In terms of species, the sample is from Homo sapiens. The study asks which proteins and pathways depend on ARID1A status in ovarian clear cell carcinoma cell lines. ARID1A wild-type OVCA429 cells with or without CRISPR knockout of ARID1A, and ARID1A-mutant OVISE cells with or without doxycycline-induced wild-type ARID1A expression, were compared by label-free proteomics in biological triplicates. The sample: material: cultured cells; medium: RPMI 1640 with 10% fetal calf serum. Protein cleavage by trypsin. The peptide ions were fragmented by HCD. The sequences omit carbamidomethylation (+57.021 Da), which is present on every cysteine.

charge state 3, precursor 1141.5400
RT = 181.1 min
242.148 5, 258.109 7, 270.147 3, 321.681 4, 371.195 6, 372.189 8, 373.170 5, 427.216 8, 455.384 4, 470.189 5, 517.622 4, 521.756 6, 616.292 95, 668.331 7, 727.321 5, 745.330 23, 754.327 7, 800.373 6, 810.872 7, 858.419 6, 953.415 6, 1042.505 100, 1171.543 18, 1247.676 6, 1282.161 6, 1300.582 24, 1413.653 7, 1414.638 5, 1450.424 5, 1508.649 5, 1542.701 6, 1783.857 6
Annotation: 242.148 int LQ, 258.109 int QE, 372.189 y3-H2O+, 373.170 y6++, 427.216 int EPSL, 470.189 int EPEN, 521.756 y9++, 616.292 y5+, 668.331 b6-NH3+, 727.321 y6-H2O+, 745.330 y6+, 800.373 b7+, 858.419 y7+, 1042.505 y9+, 1171.543 y10+, 1300.582 y11+, 1413.653 y12+, 1508.649 b14-NH3+, 1542.701 y13+, 1783.857 y15+
Best match: ETINNLDTSSSDFTILQEIEEPSLEPENEK isolated at M+1 (85%)
Modified residues: none
Explained intensity: 84%
Backbone bonds with an ion: 10 of 29
Organism: Homo sapiens
Order taken from the database: E1-D7, T8-I15, L16-Q17, P22-S23, P26-K30